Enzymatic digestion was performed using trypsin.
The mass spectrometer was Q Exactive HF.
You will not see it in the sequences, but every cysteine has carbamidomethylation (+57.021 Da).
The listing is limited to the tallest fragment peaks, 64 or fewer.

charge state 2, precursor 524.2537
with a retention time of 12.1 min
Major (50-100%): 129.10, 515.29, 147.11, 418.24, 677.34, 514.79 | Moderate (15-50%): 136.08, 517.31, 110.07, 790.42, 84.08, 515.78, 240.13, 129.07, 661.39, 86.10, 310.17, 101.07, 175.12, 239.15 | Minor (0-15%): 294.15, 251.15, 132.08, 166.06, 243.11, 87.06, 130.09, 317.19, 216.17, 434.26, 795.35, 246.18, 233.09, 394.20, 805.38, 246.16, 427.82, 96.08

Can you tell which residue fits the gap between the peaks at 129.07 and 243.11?
The match is asparagine (N): gap 114.04, residue mass 114.04.

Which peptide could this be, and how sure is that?
GANQCVTAAR
Conf.: 0.99

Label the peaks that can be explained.
- immonium N, 87.06
- a2, 101.07
- b2, 129.07
- y1, 175.12
- b3, 243.11
- y2, 246.16
- y3, 317.19
- y7-H2O 2+, 394.20
- y4, 418.24
- y5, 517.31
- y6, 677.34

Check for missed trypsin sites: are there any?
None present.